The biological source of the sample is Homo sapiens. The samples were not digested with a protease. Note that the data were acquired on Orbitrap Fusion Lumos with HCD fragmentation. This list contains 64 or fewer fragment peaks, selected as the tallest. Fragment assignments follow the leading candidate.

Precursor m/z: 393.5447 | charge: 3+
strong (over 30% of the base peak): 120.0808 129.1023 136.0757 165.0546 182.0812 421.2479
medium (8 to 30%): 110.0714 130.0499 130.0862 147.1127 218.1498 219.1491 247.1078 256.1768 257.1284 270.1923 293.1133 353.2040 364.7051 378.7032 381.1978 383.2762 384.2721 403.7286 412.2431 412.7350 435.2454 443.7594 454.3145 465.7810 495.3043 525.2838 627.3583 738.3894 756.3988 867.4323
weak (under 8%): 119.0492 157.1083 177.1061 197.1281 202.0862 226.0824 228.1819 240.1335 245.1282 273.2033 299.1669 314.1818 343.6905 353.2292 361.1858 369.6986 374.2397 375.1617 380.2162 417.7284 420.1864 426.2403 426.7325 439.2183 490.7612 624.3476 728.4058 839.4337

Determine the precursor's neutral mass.
Applying (m/z − 1.00728) × 3 yields 1177.612 Da.

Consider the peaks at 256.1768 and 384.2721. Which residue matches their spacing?
It works out to 128.0953, which fits lysine (K) (residue mass 128.0950).

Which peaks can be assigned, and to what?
{"182.0812": "y1+", "256.1768": "b2+", "384.2721": "b3+", "627.3583": "b5+", "314.1818": "b5++", "756.3988": "b6+", "378.7032": "b6++", "435.2454": "b7++", "293.1133": "y2-NH3+", "120.0808": "b2-NH3++", "495.3043": "b4-H2O+", "738.3894": "b6-H2O+", "369.6986": "b6-H2O++", "426.2403": "b7-H2O++", "426.7325": "b7-NH3++", "490.7612": "b8-NH3++", "228.1819": "a2+", "728.4058": "a6+", "136.0757": "Imm-Y"}

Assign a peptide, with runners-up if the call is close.
RVKENELQY
Chance of being right: 0.99

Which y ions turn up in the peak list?
y1.

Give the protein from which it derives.
TRIO and F-actin-binding protein (TRIOBP, Q9H2D6), residues 2287 to 2295.